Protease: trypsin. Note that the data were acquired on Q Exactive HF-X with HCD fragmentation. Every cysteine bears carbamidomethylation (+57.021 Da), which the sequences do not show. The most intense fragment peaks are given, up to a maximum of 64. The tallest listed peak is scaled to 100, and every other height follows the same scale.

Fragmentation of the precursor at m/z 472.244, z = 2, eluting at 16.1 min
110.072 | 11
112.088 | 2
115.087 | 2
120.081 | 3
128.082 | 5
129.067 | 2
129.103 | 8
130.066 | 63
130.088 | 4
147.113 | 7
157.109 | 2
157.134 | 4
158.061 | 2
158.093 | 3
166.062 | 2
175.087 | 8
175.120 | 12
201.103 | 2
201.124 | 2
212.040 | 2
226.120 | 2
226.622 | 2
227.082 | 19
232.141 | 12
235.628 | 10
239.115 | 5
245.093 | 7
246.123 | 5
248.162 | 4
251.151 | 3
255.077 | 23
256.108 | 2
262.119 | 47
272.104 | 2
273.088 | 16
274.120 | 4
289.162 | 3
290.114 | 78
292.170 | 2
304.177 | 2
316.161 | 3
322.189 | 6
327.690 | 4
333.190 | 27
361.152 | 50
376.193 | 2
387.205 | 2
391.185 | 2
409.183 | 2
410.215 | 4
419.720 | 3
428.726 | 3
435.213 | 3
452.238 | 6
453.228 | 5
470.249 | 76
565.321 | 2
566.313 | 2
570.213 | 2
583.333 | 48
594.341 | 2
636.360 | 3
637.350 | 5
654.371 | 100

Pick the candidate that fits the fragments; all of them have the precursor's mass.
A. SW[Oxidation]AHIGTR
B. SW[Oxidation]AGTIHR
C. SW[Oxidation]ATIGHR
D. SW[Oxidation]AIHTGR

D fits best.

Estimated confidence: 0.90
Fragment assignments: 175.120 (y1), 232.141 (y2), 333.190 (y3), 470.249 (y4), 235.628 (y4(2+)), 583.333 (y5), 292.170 (y5(2+)), 654.371 (y6), 327.690 (y6(2+)), 428.726 (y7(2+)), 290.114 (b2), 361.152 (b3), 157.109 (y1-18), 158.093 (y1-17), 316.161 (y3-17), 452.238 (y4-18), 226.622 (y4-18(2+)), 565.321 (y5-18), 636.360 (y6-18), 637.350 (y6-17), 419.720 (y7-18(2+)), 272.104 (b2-18), 262.119 (a2), 239.115 (int. HT), 246.123 (int. W[Oxidation]A-28), 251.151 (int. IH), 274.120 (int. W[Oxidation]A), 322.189 (int. AIH), 387.205 (int. W[Oxidation]AI), 110.072 (immonium H), 112.088 (immonium R-17)